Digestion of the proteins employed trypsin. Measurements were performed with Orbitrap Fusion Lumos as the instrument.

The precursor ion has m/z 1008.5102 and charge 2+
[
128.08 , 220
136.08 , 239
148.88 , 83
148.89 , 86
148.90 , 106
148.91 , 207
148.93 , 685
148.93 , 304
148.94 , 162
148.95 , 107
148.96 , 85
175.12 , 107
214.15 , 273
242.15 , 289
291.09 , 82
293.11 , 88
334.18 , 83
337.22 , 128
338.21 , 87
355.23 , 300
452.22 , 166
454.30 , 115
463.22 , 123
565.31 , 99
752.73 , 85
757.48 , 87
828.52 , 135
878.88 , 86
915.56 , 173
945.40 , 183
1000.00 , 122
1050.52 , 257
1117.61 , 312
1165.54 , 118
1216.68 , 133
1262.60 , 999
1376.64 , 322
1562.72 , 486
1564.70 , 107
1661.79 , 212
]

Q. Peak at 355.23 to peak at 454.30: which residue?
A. They sit 99.07 apart, and that matches valine (V) (residue mass 99.07).

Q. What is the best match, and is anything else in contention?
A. QLIVWNPDNEEIIGGYR
Est. probability: 99%
Alternative assignments: none in contention

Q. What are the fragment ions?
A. y1 +R = 175.12; y4 +GGY = 452.22; y5 +I = 565.31; y9 = 1050.52; y10 +D = 1165.54; y11 +P = 1262.60; y12 +N = 1376.64; y13 +W = 1562.72; y14 +V = 1661.79; b2 +QL = 242.15; b3 +I = 355.23; b4 +V = 454.30; b3-H2O = 337.22; b3-NH3 = 338.21; a2 = 214.15; precursor-NH3 2+ = 1000.00; Imm-Y = 136.08